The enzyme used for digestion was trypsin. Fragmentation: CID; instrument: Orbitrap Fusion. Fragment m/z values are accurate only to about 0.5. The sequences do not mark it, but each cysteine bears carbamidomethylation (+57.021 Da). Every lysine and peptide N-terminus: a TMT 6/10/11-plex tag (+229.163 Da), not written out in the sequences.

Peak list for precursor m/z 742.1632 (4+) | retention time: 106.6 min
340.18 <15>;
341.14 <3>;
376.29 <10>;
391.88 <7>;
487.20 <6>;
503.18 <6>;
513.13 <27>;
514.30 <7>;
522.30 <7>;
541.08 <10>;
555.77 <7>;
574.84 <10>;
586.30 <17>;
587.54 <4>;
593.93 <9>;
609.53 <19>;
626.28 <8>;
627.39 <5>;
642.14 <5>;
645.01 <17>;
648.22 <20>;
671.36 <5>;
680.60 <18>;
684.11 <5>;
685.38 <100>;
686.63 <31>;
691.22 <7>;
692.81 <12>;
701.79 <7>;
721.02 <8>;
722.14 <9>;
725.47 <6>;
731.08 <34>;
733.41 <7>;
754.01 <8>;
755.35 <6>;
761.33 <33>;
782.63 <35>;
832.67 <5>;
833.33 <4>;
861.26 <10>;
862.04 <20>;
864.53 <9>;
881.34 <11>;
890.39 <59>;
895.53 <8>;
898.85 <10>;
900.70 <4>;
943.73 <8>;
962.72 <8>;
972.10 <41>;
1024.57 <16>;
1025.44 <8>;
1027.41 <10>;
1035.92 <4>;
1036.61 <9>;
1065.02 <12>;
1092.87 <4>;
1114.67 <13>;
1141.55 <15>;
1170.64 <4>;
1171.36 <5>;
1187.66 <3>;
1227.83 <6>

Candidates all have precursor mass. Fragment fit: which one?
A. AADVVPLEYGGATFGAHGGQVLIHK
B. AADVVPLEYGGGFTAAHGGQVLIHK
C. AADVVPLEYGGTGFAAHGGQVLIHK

Option C. The number of matched b and y ions is 30 for A, 32 for B and 34 for C.

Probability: 0.99
Labelled peaks: 685.38 -> b5, 890.39 -> y16^2, 782.63 -> y13^2, 761.33 -> y20^3, 648.22 -> y17^3, 609.53 -> y9^2, 680.60 -> y11^2, 586.30 -> b4, 645.01 -> y10^2, 1024.57 -> b8, 1141.55 -> y20^2, 692.81 -> b12-18^2, 1065.02 -> b20^2, 376.29 -> y1, 541.08 -> y8^2, 574.84 -> y15^3, 593.93 -> y16^3, 626.28 -> y3, 943.73 -> b17^2, 754.01 -> y12^2, 1025.44 -> b8 iso1, 895.53 -> b7, 701.79 -> b12^2, 487.20 -> b3, 1187.66 -> b9